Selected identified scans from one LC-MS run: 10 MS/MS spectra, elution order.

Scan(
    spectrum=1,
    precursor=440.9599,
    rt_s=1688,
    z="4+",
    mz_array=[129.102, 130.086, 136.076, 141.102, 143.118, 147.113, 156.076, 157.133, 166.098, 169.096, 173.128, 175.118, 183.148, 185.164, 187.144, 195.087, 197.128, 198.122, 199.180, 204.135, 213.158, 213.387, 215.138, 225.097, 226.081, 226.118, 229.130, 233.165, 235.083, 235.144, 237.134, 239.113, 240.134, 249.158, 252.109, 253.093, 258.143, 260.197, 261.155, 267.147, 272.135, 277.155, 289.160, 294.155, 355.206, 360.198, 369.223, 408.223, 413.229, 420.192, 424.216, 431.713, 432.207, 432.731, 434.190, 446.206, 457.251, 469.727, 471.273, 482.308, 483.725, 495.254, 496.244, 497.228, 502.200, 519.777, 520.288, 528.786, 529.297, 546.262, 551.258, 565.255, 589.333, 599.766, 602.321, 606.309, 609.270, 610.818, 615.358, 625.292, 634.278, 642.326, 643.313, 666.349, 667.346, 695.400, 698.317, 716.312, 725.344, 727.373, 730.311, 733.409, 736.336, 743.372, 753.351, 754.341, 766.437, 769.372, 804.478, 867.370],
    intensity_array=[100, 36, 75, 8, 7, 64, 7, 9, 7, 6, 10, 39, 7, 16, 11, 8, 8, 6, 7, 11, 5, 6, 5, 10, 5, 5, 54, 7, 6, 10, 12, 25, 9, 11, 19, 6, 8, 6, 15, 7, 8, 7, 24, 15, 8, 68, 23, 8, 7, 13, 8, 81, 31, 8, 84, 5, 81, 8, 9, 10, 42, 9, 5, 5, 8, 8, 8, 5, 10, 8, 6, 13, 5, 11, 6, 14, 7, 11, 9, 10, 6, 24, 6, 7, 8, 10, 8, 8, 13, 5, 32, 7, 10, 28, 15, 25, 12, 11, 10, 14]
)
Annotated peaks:
175.12 → y1+ +R
289.16 → y2+ +N
360.20 → y3+ +A
457.25 → y4+ +P
229.13 → y4++
252.11 → b2+ +HN
502.20 → b4+ +YS
730.31 → b6+ +ID
867.37 → b7+ +H
434.19 → b7++
483.73 → b8++ +V
565.26 → b9++ +Y
736.34 → b13++
272.14 → y2-NH3+
235.08 → b2-NH3+
599.77 → b10-H2O++
136.08 → imm Y
Best candidate: HNYSIDHVYSSPANR at M+1 (very strong)
Modifications: none
Residues the ladder does not order: H1-N2, Y3-S4, I5-D6

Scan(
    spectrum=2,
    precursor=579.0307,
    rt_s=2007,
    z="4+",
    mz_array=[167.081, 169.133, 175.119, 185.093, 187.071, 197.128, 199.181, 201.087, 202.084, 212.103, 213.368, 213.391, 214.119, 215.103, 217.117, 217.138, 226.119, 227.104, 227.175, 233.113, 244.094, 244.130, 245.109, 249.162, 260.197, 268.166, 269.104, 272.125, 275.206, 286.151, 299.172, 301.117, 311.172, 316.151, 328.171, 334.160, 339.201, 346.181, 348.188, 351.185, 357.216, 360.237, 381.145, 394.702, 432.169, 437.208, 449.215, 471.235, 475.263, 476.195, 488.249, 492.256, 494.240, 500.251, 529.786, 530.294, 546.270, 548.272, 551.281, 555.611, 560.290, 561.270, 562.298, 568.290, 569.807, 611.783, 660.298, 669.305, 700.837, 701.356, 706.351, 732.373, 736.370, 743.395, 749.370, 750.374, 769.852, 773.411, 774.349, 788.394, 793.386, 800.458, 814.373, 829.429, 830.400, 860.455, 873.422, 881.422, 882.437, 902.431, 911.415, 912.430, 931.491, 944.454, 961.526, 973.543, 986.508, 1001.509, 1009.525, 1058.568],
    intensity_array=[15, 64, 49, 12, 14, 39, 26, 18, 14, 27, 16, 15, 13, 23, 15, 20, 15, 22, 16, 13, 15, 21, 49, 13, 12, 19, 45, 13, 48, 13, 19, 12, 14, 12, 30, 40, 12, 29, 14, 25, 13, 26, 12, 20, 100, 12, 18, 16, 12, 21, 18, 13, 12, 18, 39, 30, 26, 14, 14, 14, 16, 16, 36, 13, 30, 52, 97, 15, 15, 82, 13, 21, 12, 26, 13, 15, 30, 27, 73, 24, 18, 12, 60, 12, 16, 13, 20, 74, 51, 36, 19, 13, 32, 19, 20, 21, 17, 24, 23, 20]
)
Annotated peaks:
360.24 → y3+ +GRK
475.26 → y4+ +D
701.36 → y6+ +PE
351.19 → y6++
788.39 → y7+ +S
394.70 → y7++
902.43 → y8+ +N
1001.51 → y9+ +V
700.84 → y13++
749.37 → y14++ +P
551.28 → y16+++ +PG
912.43 → y18++ +GD
244.13 → b2+ +KD
357.22 → b3+ +L
488.25 → b4+ +M
660.30 → b6+ +GD
814.37 → b8+ +PG
911.42 → b9+ +P
492.26 → y9-H2O++
226.12 → b2-H2O+
227.10 → b2-NH3+
339.20 → b3-H2O+
471.24 → b4-NH3+
301.12 → int(NEG)
Best candidate: KDLMGDPGPNEGVVNSPEDGRK at M+2 (very strong)
Modifications: none
Residues the ladder does not order: K1-D2, G5-D6, P7-G8, N10-V13, P17-E18, G20-K22

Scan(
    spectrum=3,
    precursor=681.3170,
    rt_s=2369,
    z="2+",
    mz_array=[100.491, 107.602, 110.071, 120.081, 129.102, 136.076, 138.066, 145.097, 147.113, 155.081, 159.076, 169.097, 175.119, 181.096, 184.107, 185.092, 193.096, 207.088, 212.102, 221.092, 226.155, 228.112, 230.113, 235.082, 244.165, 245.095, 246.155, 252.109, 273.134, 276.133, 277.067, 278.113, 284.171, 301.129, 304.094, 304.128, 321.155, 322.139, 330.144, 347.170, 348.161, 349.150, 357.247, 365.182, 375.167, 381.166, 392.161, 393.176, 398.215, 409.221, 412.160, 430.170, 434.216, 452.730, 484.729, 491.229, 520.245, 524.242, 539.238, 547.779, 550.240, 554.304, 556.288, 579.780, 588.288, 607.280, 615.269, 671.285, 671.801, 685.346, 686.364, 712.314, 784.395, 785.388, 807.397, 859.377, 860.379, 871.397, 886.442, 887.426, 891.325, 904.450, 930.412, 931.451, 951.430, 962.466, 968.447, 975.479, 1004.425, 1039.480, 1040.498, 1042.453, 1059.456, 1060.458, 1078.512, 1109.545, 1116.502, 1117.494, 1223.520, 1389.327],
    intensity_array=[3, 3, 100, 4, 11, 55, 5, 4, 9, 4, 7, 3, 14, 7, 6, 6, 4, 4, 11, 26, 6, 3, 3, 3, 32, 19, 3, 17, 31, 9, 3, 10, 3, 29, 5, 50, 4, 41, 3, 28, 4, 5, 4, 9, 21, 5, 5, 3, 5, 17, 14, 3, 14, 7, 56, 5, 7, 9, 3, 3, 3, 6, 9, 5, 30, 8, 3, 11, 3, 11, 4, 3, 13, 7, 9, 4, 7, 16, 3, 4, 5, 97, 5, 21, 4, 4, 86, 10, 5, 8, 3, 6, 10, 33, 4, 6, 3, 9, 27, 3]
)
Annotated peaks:
175.12 → y1+ +R
246.16 → y2+ +A
409.22 → y3+ +Y
524.24 → y4+ +D
671.29 → y5+ +M(ox)
871.40 → y7+ +SI
968.45 → y8+ +P
484.73 → y8++
1039.48 → y9+ +A
520.25 → y9++
221.09 → b2+ +YG
322.14 → b3+ +T
393.18 → b4+ +A
607.28 → y5-CH4SO+
807.40 → y7-CH4SO+
904.45 → y8-CH4SO+
951.43 → y8-NH3+
452.73 → y8-CH4SO++
304.13 → b3-H2O+
375.17 → b4-H2O+
193.10 → a2+
365.18 → a4+
671.80 → precursor-H2O++
212.10 → int(GTA-H2O)
230.11 → int(GTA)
348.16 → int(SIM(ox))
136.08 → imm Y
Best candidate: YGTAPSIM(ox)DYAR at M+1 (very strong)
Modifications: oxidation on M8
Residues the ladder does not order: Y1-G2, S6-I7

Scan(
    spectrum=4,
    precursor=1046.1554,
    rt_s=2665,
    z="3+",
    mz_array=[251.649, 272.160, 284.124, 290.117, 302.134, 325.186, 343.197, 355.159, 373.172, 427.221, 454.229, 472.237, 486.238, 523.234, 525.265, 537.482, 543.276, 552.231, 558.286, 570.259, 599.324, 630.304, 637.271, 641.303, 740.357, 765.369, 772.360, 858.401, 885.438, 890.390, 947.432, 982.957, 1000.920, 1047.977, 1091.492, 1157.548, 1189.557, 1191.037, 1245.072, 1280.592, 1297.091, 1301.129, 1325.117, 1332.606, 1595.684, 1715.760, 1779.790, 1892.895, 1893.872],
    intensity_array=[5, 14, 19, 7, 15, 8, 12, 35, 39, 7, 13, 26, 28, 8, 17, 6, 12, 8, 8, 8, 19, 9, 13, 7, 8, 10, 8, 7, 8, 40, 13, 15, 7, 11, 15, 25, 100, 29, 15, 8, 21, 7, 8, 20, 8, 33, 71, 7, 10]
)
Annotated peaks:
523.23 → y4+
637.27 → y5+ +N
765.37 → y6+ +K
1280.59 → y11+
1595.68 → y14+ +GEE
1779.79 → y16+ +PS
890.39 → y16++
1892.90 → y17+ +L
1047.98 → y19++ +MA
1091.49 → y20++ +S
1189.56 → y22++ +PV
1297.09 → y24++ +SQ
1332.61 → y25++ +A
302.13 → b3+ +AET
373.17 → b4+ +A
472.24 → b5+ +V
543.28 → b6+ +A
630.30 → b7+ +S
1157.55 → y22-CH4SO++
1245.07 → y23-NH3++
284.12 → b3-H2O+
355.16 → b4-H2O+
454.23 → b5-H2O+
525.27 → b6-H2O+
740.36 → b8-H2O+
272.16 → int(TAV)
290.12 → int(SMA)
325.19 → int(QPV)
343.20 → int(TAVA)
486.24 → int(PVSMA)
599.32 → int(PVSMAL)
Best candidate: AETAVASQPVSMALPSGEEGTEEVKNSNM(ox)R at M+1 (very strong)
Modifications: oxidation on M29
Residues the ladder does not order: A1-T3, P9-V10, M12-A13, P15-S16, G17-E19, G20-V24, S27-R30

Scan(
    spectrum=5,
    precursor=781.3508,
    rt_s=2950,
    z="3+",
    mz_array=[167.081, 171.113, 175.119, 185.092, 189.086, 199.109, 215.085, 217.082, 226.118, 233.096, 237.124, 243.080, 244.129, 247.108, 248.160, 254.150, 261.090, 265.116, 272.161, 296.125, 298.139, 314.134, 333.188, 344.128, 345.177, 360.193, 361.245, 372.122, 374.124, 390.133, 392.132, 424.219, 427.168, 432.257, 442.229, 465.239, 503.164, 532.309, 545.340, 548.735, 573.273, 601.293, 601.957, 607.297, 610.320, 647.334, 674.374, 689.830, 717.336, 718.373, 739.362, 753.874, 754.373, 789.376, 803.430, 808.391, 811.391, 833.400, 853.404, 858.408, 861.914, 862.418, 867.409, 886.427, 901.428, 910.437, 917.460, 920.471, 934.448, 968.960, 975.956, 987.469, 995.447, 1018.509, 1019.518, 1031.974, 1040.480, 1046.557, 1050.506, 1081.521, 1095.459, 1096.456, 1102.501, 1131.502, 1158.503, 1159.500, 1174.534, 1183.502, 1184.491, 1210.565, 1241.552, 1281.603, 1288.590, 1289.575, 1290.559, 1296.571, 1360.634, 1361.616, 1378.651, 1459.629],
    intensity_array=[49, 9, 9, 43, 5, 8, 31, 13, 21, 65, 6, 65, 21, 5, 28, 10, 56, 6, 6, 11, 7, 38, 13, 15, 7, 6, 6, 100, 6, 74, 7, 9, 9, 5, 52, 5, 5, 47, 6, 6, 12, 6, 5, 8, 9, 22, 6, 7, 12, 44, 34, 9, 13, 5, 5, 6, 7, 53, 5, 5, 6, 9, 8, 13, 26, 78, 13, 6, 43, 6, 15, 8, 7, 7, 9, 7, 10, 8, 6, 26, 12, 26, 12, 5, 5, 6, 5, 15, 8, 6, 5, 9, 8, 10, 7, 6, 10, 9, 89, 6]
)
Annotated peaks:
248.16 → y2+ +TK
361.25 → y3+ +I
532.31 → y5+ +GN
647.33 → y6+ +D
718.37 → y7+ +A
833.40 → y8+ +D
934.45 → y9+ +T
1081.52 → y10+ +F
1210.57 → y11+ +E
1281.60 → y12+ +A
1378.65 → y13+ +P
689.83 → y13++
753.87 → y14++ +K
811.39 → y15++ +D
861.91 → y16++ +T
910.44 → y17++ +P
975.96 → y18++ +M
1040.48 → y19++ +E
261.09 → b2+ +EM
390.13 → b3+ +E
1360.63 → y13-H2O+
1361.62 → y13-NH3+
853.40 → y16-NH3++
901.43 → y17-H2O++
1031.97 → y19-NH3++
243.08 → b2-H2O+
372.12 → b3-H2O+
503.16 → b4-H2O+
233.10 → a2+
171.11 → int(PT-CO)
189.09 → int(TD-CO)
199.11 → int(PT)
217.08 → int(TD)
244.13 → int(DK)
296.13 → int(PTD-H2O)
298.14 → int(PAE)
314.13 → int(PTD)
345.18 → int(TDK)
392.13 → int(MEM)
442.23 → int(PTDK)
610.32 → int(PTDKPA)
754.37 → y14++ M+1
862.42 → y16++ M+1
Best candidate: EMEMPTDKPAEFTDADGNITK at M+2 (very strong)
Modifications: none
Residues the ladder does not order: E1-M2, G17-N18, T20-K21

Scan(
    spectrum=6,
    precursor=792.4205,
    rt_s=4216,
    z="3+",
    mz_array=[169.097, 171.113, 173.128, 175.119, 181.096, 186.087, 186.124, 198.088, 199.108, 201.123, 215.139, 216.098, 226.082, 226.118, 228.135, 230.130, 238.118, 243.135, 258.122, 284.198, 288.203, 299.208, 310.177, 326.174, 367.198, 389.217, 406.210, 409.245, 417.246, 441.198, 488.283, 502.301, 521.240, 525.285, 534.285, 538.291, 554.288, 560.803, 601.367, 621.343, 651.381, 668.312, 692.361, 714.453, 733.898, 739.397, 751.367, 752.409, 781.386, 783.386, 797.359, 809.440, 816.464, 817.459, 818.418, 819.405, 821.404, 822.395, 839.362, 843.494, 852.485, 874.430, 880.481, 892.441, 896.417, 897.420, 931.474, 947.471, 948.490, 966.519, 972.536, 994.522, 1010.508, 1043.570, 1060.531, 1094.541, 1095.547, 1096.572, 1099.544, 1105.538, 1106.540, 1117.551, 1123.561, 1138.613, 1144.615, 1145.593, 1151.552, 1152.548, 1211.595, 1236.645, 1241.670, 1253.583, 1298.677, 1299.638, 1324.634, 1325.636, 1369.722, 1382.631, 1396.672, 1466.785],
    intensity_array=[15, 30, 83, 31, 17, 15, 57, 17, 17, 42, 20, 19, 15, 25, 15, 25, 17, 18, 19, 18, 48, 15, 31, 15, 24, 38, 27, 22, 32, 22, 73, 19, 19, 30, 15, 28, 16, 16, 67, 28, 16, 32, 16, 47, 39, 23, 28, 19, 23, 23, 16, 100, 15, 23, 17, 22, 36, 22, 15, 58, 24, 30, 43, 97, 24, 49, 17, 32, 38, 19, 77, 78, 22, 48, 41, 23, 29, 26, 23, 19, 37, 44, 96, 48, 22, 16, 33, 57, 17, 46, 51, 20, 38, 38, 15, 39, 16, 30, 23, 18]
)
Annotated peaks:
310.18 → y2+ +YK
409.25 → y3+ +V
538.29 → y4+ +E
651.38 → y5+ +L
752.41 → y6+ +T
809.44 → y7+ +G
880.48 → y8+ +A
994.52 → y9+ +N
1123.56 → y10+ +E
1236.65 → y11+ +I
171.11 → b2+ +IG
299.21 → b3+ +K
739.40 → b7+
852.49 → b8+ +I
966.52 → b9+ +N
534.29 → b10++ +T
1138.61 → b11+ +A
1105.54 → y10-H2O+
1106.54 → y10-NH3+
525.29 → b10-H2O++
560.80 → b11-H2O++
326.17 → int(PLD)
441.20 → int(PLDD)
Best candidate: IGKPLDDINTAIENAGTLEVYK at M+1 (very strong)
Modifications: none
Residues the ladder does not order: I1-G2, P4-D7, Y21-K22

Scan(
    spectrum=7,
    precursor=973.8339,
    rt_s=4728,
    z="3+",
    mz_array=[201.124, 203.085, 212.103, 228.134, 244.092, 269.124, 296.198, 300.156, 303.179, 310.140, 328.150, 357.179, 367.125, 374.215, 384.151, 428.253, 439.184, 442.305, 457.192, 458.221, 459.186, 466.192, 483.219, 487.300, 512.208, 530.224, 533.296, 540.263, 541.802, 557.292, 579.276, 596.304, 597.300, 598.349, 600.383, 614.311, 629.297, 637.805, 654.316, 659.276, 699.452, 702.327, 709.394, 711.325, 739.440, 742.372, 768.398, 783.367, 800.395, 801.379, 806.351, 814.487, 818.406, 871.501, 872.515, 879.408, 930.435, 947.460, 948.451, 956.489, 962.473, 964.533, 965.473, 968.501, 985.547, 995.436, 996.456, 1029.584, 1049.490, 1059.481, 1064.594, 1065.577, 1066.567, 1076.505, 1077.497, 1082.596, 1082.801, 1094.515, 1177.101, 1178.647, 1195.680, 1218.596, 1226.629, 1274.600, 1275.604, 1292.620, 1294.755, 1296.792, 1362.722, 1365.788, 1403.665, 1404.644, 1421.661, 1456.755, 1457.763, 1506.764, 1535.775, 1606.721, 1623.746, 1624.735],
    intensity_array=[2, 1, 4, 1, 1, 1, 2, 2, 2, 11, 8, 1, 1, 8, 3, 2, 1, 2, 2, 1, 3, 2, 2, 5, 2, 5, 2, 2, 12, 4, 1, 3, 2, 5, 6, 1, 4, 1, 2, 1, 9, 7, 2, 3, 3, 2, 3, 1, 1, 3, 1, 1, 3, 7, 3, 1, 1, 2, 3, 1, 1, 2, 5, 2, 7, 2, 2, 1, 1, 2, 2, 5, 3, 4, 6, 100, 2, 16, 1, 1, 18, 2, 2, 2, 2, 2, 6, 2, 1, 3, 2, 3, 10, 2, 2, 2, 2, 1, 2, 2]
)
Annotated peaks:
303.18 → y2+ +QR
374.22 → y3+ +A
487.30 → y4+ +I
600.38 → y5+ +L
699.45 → y6+ +V
814.49 → y7+ +D
871.50 → y8+ +G
985.55 → y9+ +N
1082.60 → y10+ +P
541.80 → y10++
1195.68 → y11+ +L
598.35 → y11++
1294.76 → y12+ +V
1365.79 → y13+ +A
201.12 → b2+ +VT
428.25 → b4+ +LN
557.29 → b5+ +E
614.31 → b6+ +G
818.41 → b8+ +GF
965.47 → b9+ +F
1094.52 → b10+ +E
1292.62 → b12+ +PT
1421.66 → b13+ +E
1623.75 → b15+ +MA
1064.59 → y10-H2O+
1065.58 → y10-NH3+
1178.65 → y11-NH3+
296.20 → b3-H2O+
540.26 → b5-NH3+
596.30 → b6-H2O+
654.32 → b7-NH3+
800.40 → b8-H2O+
801.38 → b8-NH3+
947.46 → b9-H2O+
948.45 → b9-NH3+
1076.51 → b10-H2O+
1077.50 → b10-NH3+
1274.60 → b12-H2O+
1275.60 → b12-NH3+
1403.67 → b13-H2O+
1404.64 → b13-NH3+
1606.72 → b15-NH3+
203.09 → int(MA)
212.10 → int(PN)
228.13 → int(LN)
244.09 → int(NE)
269.12 → int(PNG)
310.14 → int(EPT-H2O)
328.15 → int(EPT)
357.18 → int(LNE)
384.15 → int(PNGD)
457.19 → int(EPTE)
483.22 → int(PNGDV)
629.30 → int(PTEMAV)
1624.74 → b15+ M+1
Best candidate: VTLNEGGFFEPTEMAVLPNGDVLIAQR at M+2 (very strong)
Modifications: none
Residues the ladder does not order: V1-T2, L3-N4, G7-F8, P11-T12, Q26-R27

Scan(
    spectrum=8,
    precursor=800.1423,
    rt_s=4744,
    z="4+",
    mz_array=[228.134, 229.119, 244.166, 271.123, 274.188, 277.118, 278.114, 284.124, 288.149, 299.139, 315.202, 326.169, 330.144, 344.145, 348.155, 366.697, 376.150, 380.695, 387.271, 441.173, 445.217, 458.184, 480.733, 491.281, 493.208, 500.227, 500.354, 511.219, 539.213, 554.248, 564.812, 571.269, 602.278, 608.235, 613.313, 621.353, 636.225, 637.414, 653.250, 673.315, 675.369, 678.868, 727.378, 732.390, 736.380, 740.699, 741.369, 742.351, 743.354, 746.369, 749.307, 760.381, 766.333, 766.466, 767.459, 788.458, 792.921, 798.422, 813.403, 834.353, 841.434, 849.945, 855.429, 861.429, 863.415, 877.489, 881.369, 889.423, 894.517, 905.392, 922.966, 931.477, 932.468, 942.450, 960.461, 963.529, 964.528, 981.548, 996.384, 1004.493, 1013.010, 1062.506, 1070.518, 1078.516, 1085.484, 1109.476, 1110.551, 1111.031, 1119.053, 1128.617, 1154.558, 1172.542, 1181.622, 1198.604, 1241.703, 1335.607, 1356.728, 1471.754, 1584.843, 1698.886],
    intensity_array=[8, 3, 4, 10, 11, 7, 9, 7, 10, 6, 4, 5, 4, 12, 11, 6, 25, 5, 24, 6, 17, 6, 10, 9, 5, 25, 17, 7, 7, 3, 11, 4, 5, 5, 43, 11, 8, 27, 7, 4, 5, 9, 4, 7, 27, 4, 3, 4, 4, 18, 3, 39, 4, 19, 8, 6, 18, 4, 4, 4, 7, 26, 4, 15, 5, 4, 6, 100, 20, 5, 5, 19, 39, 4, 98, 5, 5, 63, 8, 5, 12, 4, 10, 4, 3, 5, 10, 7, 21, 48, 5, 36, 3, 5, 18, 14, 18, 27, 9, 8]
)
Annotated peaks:
274.19 → y2+ +VR
387.27 → y3+ +L
500.35 → y4+ +L
637.41 → y5+ +H
766.47 → y6+ +E
894.52 → y7+ +Q
981.55 → y8+ +S
491.28 → y8++
1128.62 → y9+ +F
564.81 → y9++
1241.70 → y10+ +L
621.35 → y10++
1356.73 → y11+ +D
678.87 → y11++
1471.75 → y12+ +D
736.38 → y12++
1584.84 → y13+ +L
792.92 → y13++
1698.89 → y14+ +N
849.95 → y14++
931.48 → y15++ +Y
1013.01 → y16++ +Y
1070.52 → y17++ +D
1119.05 → y18++ +P
746.37 → y18+++
1154.56 → y19++ +A
288.15 → b2+ +MR
500.23 → b4+ +PD
613.31 → b5+ +L
760.38 → b6+ +F
380.70 → b6++
889.42 → b7+ +E
445.22 → b7++
960.46 → b8+ +A
480.73 → b8++
1172.54 → b10+ +PD
1335.61 → b11+ +Y
877.49 → y7-NH3+
963.53 → y8-H2O+
964.53 → y8-NH3+
727.38 → y12-H2O++
841.43 → y14-NH3++
922.97 → y15-NH3++
1004.49 → y16-NH3++
271.12 → b2-NH3+
743.35 → b6-NH3+
942.45 → b8-H2O+
732.39 → a6+
861.43 → a7+
932.47 → a8+
228.13 → int(NL)
229.12 → int(DL)
277.12 → int(FE)
278.11 → int(YN)
284.12 → int(APD)
326.17 → int(PDL)
330.14 → int(FEA-H2O)
344.15 → int(LDD)
348.16 → int(FEA)
376.15 → int(PDY)
539.21 → int(PDYY)
673.32 → int(PDLFEA)
Best candidate: MRPDLFEAPDYYNLDDLFSQEHLLVR at M+1 (very strong)
Modifications: none
Residues the ladder does not order: M1-R2, P3-D4, V25-R26

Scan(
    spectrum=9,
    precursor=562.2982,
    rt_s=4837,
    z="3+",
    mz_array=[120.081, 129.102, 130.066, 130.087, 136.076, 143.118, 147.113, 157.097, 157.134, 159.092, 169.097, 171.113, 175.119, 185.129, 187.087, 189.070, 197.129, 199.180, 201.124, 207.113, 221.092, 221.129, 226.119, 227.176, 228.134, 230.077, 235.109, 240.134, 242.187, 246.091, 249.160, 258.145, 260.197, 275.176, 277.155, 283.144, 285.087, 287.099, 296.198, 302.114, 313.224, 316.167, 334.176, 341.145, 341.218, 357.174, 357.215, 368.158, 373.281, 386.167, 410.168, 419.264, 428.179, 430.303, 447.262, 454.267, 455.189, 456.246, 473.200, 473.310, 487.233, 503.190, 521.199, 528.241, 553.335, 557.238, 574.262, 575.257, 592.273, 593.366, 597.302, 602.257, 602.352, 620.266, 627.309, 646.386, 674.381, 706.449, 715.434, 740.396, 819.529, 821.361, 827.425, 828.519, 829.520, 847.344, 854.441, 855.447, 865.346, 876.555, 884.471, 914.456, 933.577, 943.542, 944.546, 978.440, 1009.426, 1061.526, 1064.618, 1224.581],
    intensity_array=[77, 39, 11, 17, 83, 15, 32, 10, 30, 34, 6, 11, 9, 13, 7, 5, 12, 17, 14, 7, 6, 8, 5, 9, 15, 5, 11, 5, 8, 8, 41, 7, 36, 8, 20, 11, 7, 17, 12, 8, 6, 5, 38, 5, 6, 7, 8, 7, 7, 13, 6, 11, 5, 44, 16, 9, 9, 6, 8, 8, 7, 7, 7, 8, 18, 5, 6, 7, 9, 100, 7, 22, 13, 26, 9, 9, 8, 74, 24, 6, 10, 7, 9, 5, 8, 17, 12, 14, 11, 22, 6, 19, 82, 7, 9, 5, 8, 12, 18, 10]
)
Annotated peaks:
147.11 → y1+ +K
260.20 → y2+ +L
373.28 → y3+ +L
430.30 → y4+ +G
593.37 → y5+ +Y
706.45 → y6+ +I
819.53 → y7+ +L
876.56 → y8+ +G
933.58 → y9+ +G
1064.62 → y10+ +M
157.10 → b2+ +VG
386.17 → b5+ +GGD
473.20 → b6+ +S
620.27 → b7+ +F
865.35 → b10+ +MGG
978.44 → b11+ +L
130.09 → y1-NH3+
242.19 → y2-H2O+
368.16 → b5-H2O+
455.19 → b6-H2O+
602.26 → b7-H2O+
847.34 → b10-H2O+
129.10 → a2+
592.27 → a7+
143.12 → int(GL-CO)
171.11 → int(GL)
189.07 → int(MG)
199.18 → int(LI-CO)
207.11 → int(SF-CO)
221.09 → int(YG)
227.18 → int(LI)
228.13 → int(GGL)
230.08 → int(GGD)
235.11 → int(SF)
246.09 → int(MGG)
249.16 → int(IY-CO)
277.16 → int(IY)
287.10 → int(GGGD)
334.18 → int(IYG)
341.22 → int(GGLI)
447.26 → int(GLIY)
120.08 → imm F
136.08 → imm Y
Best candidate: VGGGDSFMGGLIYGLLK at M+1 (very strong)
Modifications: none
Source protein: 2-dehydro-3-deoxygluconokinase (SAMN05192540_0549, A0A1H4JSA7)
Residues the ladder does not order: V1-G2, G3-D5

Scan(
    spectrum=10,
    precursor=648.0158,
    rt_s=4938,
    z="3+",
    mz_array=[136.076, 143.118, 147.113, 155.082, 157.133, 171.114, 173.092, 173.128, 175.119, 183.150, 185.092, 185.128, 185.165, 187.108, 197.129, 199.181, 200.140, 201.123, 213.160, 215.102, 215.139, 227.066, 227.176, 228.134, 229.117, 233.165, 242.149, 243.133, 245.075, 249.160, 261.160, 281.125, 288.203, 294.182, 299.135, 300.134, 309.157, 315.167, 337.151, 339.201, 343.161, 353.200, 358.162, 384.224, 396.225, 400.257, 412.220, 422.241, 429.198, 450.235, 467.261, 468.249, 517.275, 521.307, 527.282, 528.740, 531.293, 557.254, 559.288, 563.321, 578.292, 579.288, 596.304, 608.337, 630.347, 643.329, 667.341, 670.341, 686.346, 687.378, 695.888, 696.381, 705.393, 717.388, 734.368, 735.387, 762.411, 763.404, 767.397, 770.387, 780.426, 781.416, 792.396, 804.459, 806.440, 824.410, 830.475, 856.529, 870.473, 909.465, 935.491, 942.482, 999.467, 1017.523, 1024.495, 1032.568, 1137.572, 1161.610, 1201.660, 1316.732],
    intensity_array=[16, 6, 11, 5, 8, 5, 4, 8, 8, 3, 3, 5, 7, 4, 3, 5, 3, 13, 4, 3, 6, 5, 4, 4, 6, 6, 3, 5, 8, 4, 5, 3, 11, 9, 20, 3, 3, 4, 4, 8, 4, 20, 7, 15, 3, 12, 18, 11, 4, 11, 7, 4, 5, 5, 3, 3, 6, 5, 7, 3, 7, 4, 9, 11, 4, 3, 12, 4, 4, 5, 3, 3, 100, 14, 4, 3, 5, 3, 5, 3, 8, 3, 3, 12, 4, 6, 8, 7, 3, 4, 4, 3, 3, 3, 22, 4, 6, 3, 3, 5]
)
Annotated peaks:
147.11 → y1+ +K
294.18 → y2+ +F
521.31 → y4+ +NI
261.16 → y4++
608.34 → y5+ +S
705.39 → y6+ +P
353.20 → y6++
804.46 → y7+ +V
1032.57 → y9+ +DL
1161.61 → y10+ +E
468.25 → b5+
596.30 → b6+ +Q
667.34 → b7+ +A
780.43 → b8+ +L
909.47 → b9+ +E
1024.50 → b10+ +D
1137.57 → b11+ +L
687.38 → y6-H2O+
337.15 → b4-H2O+
450.24 → b5-H2O+
578.29 → b6-H2O+
762.41 → b8-H2O+
763.40 → b8-NH3+
173.09 → a2+
281.13 → int(PSN-H2O)
299.14 → int(PSN)
315.17 → int(SNI)
339.20 → int(PLQ)
358.16 → int(LED)
396.23 → int(GPLQ)
412.22 → int(PSNI)
429.20 → int(ALED)
559.29 → int(PSNIF)
Best candidate: EAGPLQALEDLVPSNIFK at M+1 (very strong)
Modifications: none
Residues the ladder does not order: E1-L5, N15-I16

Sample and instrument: Derived from Maribacter sp. MAR_2009_72. Cells pelleted, bead-beating lysis, short SDS-PAGE run, in-gel trypsin digestion, C18 desalting; EASY-nLC 1200 with self-packed C18 column, 85 min gradient, Q Exactive HF data-dependent top 15 acquisition, label-free quantification. Sample conditions: strain: MAR_2009_72 (DSM 29384); material: cells; medium: HaHa_100V with 0.3 g/L casamino acids; treatment: galactose; dose: 2 g/L; time: harvest at OD600 0.25. Proteins were digested with trypsin. The spectra come from Q Exactive HF, and fragmentation was by HCD.